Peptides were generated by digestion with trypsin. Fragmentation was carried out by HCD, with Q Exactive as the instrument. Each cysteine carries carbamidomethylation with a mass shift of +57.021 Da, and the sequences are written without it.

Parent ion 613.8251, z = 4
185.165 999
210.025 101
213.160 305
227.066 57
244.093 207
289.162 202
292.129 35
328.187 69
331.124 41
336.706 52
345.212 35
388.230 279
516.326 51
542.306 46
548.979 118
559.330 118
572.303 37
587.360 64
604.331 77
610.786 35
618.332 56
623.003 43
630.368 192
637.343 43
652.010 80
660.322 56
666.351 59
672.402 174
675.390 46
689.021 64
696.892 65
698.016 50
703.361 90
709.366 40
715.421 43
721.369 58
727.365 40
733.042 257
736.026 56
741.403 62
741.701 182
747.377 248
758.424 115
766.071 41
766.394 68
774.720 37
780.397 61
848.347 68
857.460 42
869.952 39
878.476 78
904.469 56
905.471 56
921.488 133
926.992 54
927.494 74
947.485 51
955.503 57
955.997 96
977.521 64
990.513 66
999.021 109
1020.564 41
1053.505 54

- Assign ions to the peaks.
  [(289.162, "y3+ +GGR"), (388.230, "y4+ +V"), (559.330, "y5+ +K(+43.01)"), (630.368, "y6+ +A"), (758.424, "y7+ +Q"), (921.488, "y8+ +Y"), (1020.564, "y9+ +V"), (696.892, "y12++ +PKF"), (878.476, "y15++ +PHE"), (926.992, "y16++ +P"), (618.332, "y16+++"), (955.503, "y17++ +G"), (637.343, "y17+++"), (999.021, "y18++ +S"), (666.351, "y18+++"), (747.377, "y20+++ +DQ"), (780.397, "y21+++ +V"), (213.160, "b2+ +LV"), (328.187, "b3+ +D"), (766.394, "b14++"), (947.485, "b17++ +YQA"), (689.021, "b18+++ +K(+43.01)"), (542.306, "y5-NH3+"), (741.403, "y7-NH3+"), (904.469, "y8-NH3+"), (869.952, "y15-NH3++"), (990.513, "y18-NH3++"), (185.165, "a2+"), (244.093, "int. DQ"), (292.129, "int. YQ"), (331.124, "int. DQS"), (905.471, "y8-NH3+ iso1"), (927.494, "y16++ iso1"), (955.997, "y17++ iso1")]

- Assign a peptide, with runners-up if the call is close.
  LVDQSGPPHEPKFVYQAK(+43.01)VGGR [probable]

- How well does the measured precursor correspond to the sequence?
  The computed m/z is 613.8237; the error is therefore +2.2 ppm.

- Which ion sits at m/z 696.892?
  m/z 696.892 is due to y12++, that is, the last 12 residues (PKFVYQAKVGGR), charge 2+.

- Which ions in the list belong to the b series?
  b2, b3, b14, b17 and b18.